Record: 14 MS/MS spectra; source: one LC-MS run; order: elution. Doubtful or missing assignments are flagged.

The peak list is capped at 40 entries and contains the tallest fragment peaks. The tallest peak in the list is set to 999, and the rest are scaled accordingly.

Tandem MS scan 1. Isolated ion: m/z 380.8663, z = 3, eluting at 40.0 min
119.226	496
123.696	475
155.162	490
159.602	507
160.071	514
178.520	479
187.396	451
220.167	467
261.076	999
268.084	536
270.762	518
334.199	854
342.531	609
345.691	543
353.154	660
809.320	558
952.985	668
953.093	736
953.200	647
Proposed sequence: no confident match

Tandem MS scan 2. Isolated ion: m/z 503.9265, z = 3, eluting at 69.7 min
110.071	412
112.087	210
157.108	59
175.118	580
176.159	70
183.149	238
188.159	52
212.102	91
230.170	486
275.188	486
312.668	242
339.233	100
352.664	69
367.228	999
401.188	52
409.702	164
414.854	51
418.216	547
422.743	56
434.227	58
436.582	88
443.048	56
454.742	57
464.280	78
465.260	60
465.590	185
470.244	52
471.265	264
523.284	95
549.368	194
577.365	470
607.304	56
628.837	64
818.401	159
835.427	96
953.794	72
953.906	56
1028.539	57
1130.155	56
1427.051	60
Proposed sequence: (+229.16)-HPIPNHS(+79.97)SRR (50%) or (+229.16)-HPIPNHSS(+79.97)RR (30%)
The fragments leave the site open.
Assigned peaks for the leading candidate:
175.12,y1
367.23,b1
464.28,b2
577.37,b3
157.11,y1-H2O
312.67,y5-H3PO4^2+
835.43,y7-H3PO4
418.22,y7-H3PO4^2+
523.28,y9-H3PO4^2+
454.74,b6-NH3^2+
339.23,a1
549.37,a3
471.27,precursor-H3PO4^3+
212.10,internal PN
110.07,immonium H
112.09,immonium R-NH3
230.17,cleaved tag

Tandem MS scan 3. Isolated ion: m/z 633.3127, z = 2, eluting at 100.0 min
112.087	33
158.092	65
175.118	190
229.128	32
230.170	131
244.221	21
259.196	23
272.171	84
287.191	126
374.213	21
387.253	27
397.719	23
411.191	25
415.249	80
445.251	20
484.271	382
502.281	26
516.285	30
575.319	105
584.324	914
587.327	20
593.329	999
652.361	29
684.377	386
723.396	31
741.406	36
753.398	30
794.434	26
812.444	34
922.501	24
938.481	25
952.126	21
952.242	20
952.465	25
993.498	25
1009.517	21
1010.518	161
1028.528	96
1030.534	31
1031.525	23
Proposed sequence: (+229.16)-GQS(+79.97)PAAAQAR (99%)
Assigned peaks:
175.12,y1
374.21,y3
445.25,y4
516.29,y5
587.33,y6
684.38,y7
287.19,b1
415.25,b2
158.09,y1-NH3
229.13,y2-NH3
753.40,y8-H3PO4
484.27,b3-H3PO4
652.36,b5-H3PO4
723.40,b6-H3PO4
794.43,b7-H3PO4
259.20,a1
387.25,a2
584.32,precursor-H3PO4^2+
112.09,immonium R-NH3
230.17,cleaved tag

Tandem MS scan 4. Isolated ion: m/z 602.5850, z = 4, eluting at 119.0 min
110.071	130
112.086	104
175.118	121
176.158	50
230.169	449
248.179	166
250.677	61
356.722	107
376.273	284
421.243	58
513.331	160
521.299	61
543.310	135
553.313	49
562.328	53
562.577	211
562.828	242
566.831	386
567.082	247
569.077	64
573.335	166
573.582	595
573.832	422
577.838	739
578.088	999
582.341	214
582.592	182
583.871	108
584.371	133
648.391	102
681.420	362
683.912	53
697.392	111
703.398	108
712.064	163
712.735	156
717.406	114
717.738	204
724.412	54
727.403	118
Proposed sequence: unassigned

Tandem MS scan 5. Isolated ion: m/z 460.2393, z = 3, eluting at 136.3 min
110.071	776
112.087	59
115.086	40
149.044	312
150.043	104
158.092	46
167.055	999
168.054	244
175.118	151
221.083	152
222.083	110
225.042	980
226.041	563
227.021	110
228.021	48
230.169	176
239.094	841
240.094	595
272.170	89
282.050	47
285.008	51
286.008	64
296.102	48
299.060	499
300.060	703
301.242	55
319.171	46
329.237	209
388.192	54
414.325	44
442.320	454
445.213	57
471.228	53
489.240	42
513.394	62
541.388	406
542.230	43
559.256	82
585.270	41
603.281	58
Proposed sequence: (+229.16)-VLVHNTS(+79.97)GSR (65%) or (+229.16)-VLVHNT(+79.97)SGSR (15%) or (+229.16)-VLVHNTSGS(+79.97)R (10%)
The fragments leave the site open.
Assigned peaks for the leading candidate:
175.12,y1
319.17,y3
329.24,b1
442.32,b2
541.39,b3
158.09,y1-NH3
388.19,y4-H3PO4
489.24,y5-H3PO4
603.28,y6-H3PO4
301.24,a1
414.33,a2
513.39,a3
110.07,immonium H
112.09,immonium R-NH3
230.17,cleaved tag

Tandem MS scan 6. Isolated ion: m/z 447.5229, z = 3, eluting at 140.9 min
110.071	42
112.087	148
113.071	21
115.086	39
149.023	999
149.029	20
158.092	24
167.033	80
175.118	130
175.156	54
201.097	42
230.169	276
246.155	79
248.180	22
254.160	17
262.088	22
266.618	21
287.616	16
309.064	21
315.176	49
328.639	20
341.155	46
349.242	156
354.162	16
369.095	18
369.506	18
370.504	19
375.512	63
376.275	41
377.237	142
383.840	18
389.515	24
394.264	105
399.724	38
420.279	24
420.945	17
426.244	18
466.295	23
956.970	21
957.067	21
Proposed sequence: unidentified

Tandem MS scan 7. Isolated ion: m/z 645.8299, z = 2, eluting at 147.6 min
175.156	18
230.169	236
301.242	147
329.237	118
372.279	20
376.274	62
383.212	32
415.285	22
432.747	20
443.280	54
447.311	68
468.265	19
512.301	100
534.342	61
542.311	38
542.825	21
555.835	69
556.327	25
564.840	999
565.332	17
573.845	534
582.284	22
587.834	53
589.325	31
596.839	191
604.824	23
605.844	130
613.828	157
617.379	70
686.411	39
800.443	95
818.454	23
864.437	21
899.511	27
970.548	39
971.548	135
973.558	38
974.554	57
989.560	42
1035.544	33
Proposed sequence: (+229.16)-VNS(+79.97)M(+15.99)SAK(+229.16) (95%)
Assigned peaks:
376.27,y1
447.31,y2
534.34,y3
329.24,b1
443.28,b2
617.38,y4-CH4SO
864.44,y6-H3PO4
512.30,b3-H3PO4
301.24,a1
415.29,a2
582.28,a3
596.84,precursor-H3PO4^2+
613.83,precursor-CH4SO^2+
230.17,cleaved tag

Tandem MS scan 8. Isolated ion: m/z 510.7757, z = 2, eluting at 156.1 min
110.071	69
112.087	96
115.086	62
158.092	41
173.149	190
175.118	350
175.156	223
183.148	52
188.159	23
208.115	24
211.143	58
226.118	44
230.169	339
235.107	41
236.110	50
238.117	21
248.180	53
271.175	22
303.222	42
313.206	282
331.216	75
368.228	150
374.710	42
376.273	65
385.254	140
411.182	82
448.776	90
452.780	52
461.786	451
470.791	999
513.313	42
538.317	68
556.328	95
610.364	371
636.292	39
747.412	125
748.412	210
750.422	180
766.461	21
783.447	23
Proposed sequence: (+229.16)-T(+79.97)PAPAVR (20%) or (+229.16)-T(+79.97)APGLPR (15%) or (+229.16)-T(+79.97)APGPLR (5%)
Assigned peaks for the leading candidate:
175.12,y1
513.31,y5
610.36,y6
411.18,b1
158.09,y1-NH3
461.79,precursor-H3PO4^2+
112.09,immonium R-NH3
230.17,cleaved tag

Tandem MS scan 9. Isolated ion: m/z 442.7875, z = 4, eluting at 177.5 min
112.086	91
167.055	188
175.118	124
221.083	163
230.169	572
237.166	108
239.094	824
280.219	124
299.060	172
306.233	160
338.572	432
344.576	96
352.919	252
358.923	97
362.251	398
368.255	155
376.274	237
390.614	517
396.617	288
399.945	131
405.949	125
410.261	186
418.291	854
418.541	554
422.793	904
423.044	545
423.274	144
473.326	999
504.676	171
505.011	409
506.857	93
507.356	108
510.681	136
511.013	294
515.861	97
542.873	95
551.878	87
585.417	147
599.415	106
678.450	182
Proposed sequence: (+229.16)-K(+229.16)K(+229.16)S(+79.97)AIPK(+229.16) (80%)
Assigned peaks:
376.27,y1
473.33,y2
237.17,y2^2+
507.36,b3-H3PO4^2+
542.87,b4-H3PO4^2+
599.42,b5-H3PO4^2+
418.29,precursor-H3PO4^4+
230.17,cleaved tag
418.54,precursor-H3PO4^4+ iso1

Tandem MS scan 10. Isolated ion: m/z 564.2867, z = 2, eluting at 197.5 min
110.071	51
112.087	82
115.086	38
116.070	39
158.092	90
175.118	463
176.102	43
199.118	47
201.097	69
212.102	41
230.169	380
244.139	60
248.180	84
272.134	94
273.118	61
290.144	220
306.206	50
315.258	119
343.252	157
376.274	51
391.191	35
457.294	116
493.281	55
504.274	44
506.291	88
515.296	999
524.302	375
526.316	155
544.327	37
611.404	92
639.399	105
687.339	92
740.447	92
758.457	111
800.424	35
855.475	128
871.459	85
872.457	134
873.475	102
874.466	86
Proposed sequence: (+229.16)-INS(+79.97)LTDR (75%)
Assigned peaks:
175.12,y1
290.14,y2
391.19,y3
504.27,y4
343.25,b1
457.29,b2
158.09,y1-NH3
272.13,y2-H2O
273.12,y2-NH3
687.34,y6-H3PO4
526.32,b3-H3PO4
639.40,b4-H3PO4
740.45,b5-H3PO4
855.48,b6-H3PO4
315.26,a1
515.30,precursor-H3PO4^2+
112.09,immonium R-NH3
230.17,cleaved tag

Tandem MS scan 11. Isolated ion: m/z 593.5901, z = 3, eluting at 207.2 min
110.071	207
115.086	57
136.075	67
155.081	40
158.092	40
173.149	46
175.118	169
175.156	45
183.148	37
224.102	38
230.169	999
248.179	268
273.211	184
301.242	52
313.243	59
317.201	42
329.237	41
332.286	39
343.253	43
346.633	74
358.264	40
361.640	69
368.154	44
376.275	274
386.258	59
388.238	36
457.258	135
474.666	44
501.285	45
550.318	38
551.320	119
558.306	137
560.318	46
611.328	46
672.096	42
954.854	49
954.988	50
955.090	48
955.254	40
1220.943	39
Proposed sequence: none found

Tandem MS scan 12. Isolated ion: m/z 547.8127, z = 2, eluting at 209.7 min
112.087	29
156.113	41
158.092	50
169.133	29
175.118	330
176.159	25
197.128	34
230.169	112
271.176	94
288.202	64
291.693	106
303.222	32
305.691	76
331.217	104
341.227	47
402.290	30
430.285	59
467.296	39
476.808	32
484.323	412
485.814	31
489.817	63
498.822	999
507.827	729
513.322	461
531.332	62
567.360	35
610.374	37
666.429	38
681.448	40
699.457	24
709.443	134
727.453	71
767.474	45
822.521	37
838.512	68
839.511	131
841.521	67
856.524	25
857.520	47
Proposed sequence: (+229.16)-TVT(+79.97)PVLR (95%)
Assigned peaks:
175.12,y1
288.20,y2
484.32,y4
331.22,b1
430.29,b2
158.09,y1-NH3
271.18,y2-NH3
467.30,y4-NH3
567.36,y5-H3PO4
666.43,y6-H3PO4
513.32,b3-H3PO4
610.37,b4-H3PO4
709.44,b5-H3PO4
822.52,b6-H3PO4
303.22,a1
402.29,a2
498.82,precursor-H3PO4^2+
169.13,internal PV-CO
197.13,internal PV
112.09,immonium R-NH3
230.17,cleaved tag

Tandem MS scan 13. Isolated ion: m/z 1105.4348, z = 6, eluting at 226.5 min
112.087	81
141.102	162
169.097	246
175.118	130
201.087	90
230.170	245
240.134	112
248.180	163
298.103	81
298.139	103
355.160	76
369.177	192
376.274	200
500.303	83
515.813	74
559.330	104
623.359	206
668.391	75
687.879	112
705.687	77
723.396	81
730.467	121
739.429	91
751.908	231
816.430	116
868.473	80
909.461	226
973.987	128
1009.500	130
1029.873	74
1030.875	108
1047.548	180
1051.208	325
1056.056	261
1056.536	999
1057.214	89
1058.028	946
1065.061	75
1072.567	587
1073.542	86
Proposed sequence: none found

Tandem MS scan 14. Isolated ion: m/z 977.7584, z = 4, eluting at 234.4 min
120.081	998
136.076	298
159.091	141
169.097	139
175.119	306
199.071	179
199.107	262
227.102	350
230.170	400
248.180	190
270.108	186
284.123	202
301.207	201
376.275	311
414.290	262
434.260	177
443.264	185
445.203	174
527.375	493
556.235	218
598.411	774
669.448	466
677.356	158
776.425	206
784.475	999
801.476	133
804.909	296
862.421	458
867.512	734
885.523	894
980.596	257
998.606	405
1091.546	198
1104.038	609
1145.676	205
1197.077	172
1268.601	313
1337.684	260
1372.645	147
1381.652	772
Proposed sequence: no confident match

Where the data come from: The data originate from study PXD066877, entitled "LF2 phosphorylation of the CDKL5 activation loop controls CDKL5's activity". Derived from Chlamydomonas reinhardtii. Recorded for this sample: method: TMT 6-plex, Q Exactive Plus. Peptides were produced with trypsin as the protease. Ions fragmented via HCD.